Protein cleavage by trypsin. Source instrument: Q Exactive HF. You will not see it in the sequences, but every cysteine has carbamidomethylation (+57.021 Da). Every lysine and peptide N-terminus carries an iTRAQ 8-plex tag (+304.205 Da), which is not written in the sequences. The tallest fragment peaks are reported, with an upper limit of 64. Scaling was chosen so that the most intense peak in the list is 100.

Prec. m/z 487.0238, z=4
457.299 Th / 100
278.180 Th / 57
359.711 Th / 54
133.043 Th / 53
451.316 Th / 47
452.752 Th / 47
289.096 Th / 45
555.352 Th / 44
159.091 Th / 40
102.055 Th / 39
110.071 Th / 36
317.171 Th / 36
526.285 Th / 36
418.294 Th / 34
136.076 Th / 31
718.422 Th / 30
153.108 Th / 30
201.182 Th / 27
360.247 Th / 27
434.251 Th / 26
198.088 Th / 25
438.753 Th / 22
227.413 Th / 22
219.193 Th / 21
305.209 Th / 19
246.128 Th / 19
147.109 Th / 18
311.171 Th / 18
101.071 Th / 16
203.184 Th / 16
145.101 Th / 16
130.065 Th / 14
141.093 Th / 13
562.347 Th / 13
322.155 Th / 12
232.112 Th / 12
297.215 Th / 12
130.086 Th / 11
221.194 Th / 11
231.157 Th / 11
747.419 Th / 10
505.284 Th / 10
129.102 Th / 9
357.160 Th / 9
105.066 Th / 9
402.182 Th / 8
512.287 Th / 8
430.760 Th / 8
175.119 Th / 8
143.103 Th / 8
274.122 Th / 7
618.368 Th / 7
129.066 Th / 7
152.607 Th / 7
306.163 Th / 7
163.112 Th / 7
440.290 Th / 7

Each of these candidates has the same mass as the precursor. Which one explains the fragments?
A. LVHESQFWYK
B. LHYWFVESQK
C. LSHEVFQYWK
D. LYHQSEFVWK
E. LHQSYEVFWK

Result: B, LHYWFVESQK.

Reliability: firm, 99%
Fragment matches:
- y1, 451.316
- b1, 418.294
- b2, 555.352
- b2²⁺, 278.180
- b3, 718.422
- b3²⁺, 359.711
- b4²⁺, 452.752
- b5²⁺, 526.285
- y2-NH3, 562.347
- y5-H2O²⁺, 438.753
- y6-H2O²⁺, 512.287
- Imm-Q, 101.071
- Imm-E, 102.055
- Imm-H, 110.071
- Imm-Y, 136.076
- Imm-W, 159.091
- whole tag, 305.209